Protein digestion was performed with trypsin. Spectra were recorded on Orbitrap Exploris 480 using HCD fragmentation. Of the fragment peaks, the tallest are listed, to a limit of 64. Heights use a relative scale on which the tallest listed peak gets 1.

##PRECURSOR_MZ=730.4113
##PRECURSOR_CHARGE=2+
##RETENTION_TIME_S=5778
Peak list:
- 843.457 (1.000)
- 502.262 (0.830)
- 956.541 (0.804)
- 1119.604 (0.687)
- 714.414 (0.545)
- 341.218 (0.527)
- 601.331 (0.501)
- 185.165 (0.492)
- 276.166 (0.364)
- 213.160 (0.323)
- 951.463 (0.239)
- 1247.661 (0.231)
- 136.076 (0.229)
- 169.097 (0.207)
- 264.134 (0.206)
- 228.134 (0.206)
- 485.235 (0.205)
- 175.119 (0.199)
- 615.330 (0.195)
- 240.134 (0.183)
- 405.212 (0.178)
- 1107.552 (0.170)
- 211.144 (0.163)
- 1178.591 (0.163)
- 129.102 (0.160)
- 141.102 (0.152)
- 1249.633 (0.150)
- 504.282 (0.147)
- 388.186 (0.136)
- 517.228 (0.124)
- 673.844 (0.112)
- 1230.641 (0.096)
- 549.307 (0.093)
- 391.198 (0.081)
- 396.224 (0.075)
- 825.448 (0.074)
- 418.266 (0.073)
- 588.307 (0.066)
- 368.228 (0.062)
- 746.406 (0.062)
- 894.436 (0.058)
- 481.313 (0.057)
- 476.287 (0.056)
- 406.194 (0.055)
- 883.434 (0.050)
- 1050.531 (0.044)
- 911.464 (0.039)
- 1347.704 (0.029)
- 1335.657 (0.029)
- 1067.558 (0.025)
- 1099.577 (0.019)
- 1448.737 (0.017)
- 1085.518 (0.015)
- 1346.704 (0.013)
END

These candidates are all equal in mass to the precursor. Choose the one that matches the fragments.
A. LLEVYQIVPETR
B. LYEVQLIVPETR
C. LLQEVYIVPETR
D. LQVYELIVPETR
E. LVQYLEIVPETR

Which one? E, LVQYLEIVPETR.

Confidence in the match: confident, 99%
Peak assignments: 843.457 y_7; 502.262 y_4; 956.541 y_8; 1119.604 y_9; 714.414 y_6; 341.218 b_3; 601.331 y_5; 185.165 a_2; 276.166 y_2; 213.160 b_2; 1247.661 y_10; 136.076 immonium Y; 228.134 VQ internal; 485.235 y_4-NH3; 175.119 y_1; 615.330 y_10-H2O²⁺; 405.212 y_3; 504.282 b_4; 388.186 y_3-NH3; 1230.641 y_10-NH3; 391.198 VQY internal; 825.448 y_7-H2O; 746.406 b_6; 476.287 a_4; 406.194 YLE internal